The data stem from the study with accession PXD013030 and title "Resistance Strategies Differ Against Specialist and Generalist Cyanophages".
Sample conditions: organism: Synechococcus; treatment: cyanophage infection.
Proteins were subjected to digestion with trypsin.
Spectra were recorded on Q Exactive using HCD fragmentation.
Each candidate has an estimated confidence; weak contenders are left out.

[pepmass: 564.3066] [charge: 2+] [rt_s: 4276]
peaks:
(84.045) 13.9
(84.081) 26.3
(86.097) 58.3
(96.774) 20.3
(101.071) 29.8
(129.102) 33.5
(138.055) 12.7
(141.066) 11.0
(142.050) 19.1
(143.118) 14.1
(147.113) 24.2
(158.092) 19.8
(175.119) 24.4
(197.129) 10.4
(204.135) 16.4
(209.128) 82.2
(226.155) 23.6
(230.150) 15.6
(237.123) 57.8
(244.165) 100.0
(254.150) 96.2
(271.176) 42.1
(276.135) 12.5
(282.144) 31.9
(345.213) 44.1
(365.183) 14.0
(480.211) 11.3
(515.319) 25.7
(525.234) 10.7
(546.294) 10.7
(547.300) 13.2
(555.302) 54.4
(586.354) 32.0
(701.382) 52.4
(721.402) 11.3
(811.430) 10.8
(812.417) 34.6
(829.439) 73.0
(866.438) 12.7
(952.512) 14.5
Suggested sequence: (cam)-QIQDAGITPK - low, 50%
Observed mass: 1126.599 Da
Labelled peaks:
- y1, 147.113
- y2, 244.165
- y3, 345.213
- y5, 515.319
- y6, 586.354
- y7, 701.382
- y8, 829.439
- y1-H2O, 129.102
- y2-H2O, 226.155
- y8-H2O, 811.430
- y8-NH3, 812.417
- b2-NH3, 282.144
- b4-NH3, 525.234
- b8-H2O, 866.438
- a1, 158.092
- a2, 271.176
- precursor-H2O 2+, 555.302
- immonium Q-NH3, 84.045
- immonium K-NH3, 84.081
- immonium L/I, 86.097
- immonium Q, 101.071